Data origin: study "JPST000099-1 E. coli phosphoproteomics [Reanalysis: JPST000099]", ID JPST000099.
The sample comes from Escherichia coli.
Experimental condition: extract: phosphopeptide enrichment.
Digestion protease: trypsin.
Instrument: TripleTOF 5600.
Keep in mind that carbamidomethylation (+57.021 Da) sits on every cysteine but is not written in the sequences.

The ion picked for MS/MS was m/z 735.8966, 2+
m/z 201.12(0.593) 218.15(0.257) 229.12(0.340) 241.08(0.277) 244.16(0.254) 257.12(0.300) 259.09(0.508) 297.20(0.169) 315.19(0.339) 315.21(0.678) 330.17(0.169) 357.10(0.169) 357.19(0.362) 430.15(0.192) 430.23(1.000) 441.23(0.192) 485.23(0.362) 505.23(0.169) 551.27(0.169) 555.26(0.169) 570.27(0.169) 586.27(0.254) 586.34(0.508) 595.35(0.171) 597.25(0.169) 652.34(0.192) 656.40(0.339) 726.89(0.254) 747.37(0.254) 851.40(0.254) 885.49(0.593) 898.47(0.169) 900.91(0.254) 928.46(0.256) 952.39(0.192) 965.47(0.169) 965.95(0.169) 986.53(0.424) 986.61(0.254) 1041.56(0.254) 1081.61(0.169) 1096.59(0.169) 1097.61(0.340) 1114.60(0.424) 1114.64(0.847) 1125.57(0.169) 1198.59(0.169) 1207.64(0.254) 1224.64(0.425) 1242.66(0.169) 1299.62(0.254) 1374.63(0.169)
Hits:
1) DLQQTTQLLDPAK (99%)
Molecular formula: C63H107N17O23; Calculated mass: 1469.7726 Da; Explained intensity: 39%; Bond coverage: 9 of 12; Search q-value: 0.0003; Source protein: Maltose operon periplasmic protein (malM, P03841); Protein positions: 167-179; Organism: Escherichia coli; Measured neutral mass: 1469.779 Da
Peak labels:
201.12  a2
218.15  y2
229.12  b2
315.21  y3
430.23  y4
485.23  b4
656.40  y6
726.89  precursor-H2O++
885.49  y8
928.46  b8
1041.56  b9
1096.59  y10-H2O
1114.60  y10
1224.64  y11-H2O
1242.66  y11